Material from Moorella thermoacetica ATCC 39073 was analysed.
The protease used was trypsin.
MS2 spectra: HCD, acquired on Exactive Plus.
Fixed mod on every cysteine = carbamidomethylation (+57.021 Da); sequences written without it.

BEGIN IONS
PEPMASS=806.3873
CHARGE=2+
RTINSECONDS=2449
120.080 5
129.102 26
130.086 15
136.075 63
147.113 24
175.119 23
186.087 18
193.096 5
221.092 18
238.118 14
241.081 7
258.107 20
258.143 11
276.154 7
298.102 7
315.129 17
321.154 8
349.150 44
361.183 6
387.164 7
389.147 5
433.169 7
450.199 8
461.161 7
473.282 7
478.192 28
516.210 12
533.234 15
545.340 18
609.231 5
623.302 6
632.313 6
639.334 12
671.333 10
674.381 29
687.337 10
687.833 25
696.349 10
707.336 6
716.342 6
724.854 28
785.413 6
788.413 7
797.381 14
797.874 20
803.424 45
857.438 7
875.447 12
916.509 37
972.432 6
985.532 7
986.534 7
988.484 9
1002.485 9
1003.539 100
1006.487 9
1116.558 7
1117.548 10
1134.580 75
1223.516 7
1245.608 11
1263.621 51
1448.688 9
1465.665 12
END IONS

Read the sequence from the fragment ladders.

Charge 2+ and m/z 806.3873 put the neutral mass of the precursor at 1610.760 Da.

y ions in order from the C-terminus, measured from water plus a proton (19.018):
y1 147.113: +128.095 = K
y2 276.154: +129.041 = E
y4 545.340: +269.186 = a gap consistent with L/I + R
y5 674.381: +129.041 = E
y6 803.424: +129.043 = E
y7 916.509: +113.085 = L/I
y8 1003.539: +87.030 = S
y9 1134.580: +131.041 = M
y10 1263.621: +129.041 = E
y12 1448.688: +185.067 = a gap consistent with A + N, or G + Q
Step from the final y ion to the whole peptide (MH+): 163.08 = Y

b ladder, starting at 1.007 for a proton, read from the N-terminus:
b2 221.092: +220.085 = a gap consistent with G + Y
b3 349.150: +128.058 = Q
b4 478.192: +129.042 = E
b5 609.231: +131.039 = M
b 1465.665: +856.434 = a gap, left open
Last b ion to whole peptide (MH+, less water): 128.09 = K

From b 221.092, y 1448.688 and the neutral mass: 57.01 = G

Result: YGQEMSLEE[269.186 Da]EK, incomplete where a mass is shown. Any L could be I.

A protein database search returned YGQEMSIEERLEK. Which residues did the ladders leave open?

RL weighs 269.185, for the gap of 269.186.
Total: 1610.761 Da calculated, 1610.760 Da from the precursor.

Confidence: secure
Annotation:
1003.539	y8
1134.580	y9
136.075	imm Y
1263.621	y10
803.424	y6
349.150	b3
916.509	y7
674.381	y5
478.192	b4
724.854	y12²⁺
129.102	y1-H2O
687.833	y11-NH3²⁺
147.113	y1
797.874	p-NH3²⁺
258.107	internal QE
186.087	internal GQ
221.092	b2
545.340	y4
315.129	internal GQE
130.086	y1-NH3
797.381	p-H2O²⁺
1465.665	b12
258.143	y2-H2O
1245.608	y10-H2O
687.337	y11-H2O²⁺
1117.548	y9-NH3
696.349	y11²⁺
1448.688	y12
450.199	a4
321.154	a3
986.534	y8-H2O M+1
276.154	y2
461.161	b4-NH3
985.532	y8-H2O
785.413	y6-H2O
632.313	y10²⁺
716.342	y12-NH3²⁺
193.096	a2
609.231	b5
389.147	internal QEM